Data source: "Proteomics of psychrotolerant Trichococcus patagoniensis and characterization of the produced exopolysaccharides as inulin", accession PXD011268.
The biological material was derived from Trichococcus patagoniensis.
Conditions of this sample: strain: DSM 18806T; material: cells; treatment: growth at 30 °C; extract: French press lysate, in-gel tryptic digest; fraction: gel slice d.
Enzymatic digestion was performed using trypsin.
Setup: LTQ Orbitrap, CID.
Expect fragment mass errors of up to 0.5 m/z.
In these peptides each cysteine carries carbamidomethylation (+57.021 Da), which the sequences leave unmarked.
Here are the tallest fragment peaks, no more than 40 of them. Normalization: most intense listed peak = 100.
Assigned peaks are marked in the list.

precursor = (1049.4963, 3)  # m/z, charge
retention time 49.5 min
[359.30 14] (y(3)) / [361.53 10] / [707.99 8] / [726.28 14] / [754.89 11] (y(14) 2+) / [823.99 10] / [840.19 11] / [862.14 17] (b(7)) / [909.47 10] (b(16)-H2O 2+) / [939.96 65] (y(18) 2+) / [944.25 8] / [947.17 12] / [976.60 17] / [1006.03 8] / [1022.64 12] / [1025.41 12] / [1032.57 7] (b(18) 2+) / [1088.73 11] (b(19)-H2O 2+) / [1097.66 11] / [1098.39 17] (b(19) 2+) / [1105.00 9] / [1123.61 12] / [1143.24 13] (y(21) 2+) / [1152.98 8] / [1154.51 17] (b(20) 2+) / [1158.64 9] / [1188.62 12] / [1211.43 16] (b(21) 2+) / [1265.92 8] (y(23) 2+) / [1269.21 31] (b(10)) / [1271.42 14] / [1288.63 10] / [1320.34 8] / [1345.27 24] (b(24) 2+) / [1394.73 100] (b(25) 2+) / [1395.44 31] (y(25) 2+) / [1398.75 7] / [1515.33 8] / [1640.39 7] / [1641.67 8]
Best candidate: IM(ox)PEEDMPYM(ox)PDGTPVDIMLNPLGVPSR (35%) / IMPEEDM(ox)PYM(ox)PDGTPVDIMLNPLGVPSR (20%)
Localization is not certain.